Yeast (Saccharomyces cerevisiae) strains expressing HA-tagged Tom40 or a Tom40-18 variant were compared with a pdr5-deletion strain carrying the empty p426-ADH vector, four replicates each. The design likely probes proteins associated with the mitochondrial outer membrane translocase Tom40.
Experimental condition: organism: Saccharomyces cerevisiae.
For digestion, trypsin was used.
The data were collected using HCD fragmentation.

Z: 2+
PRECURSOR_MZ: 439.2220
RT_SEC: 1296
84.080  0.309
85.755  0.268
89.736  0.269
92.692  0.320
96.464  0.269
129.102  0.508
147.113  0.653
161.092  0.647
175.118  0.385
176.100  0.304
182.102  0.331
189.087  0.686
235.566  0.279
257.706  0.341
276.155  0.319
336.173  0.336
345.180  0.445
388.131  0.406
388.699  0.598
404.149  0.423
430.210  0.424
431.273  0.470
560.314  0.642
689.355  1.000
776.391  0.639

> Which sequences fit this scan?
TSEEQRK (prob. 98%)

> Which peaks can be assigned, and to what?
147.113 = y1 +K; 431.273 = y3 +QR; 560.314 = y4 +E; 689.355 = y5 +E; 345.180 = y5 2+; 776.391 = y6 +S; 388.699 = y6 2+; 189.087 = b2 +TS; 129.102 = y1-H2O; 336.173 = y5-H2O 2+; 161.092 = a2; 84.080 = imm K-NH3

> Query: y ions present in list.
y1, y3, y4, y5 and y6.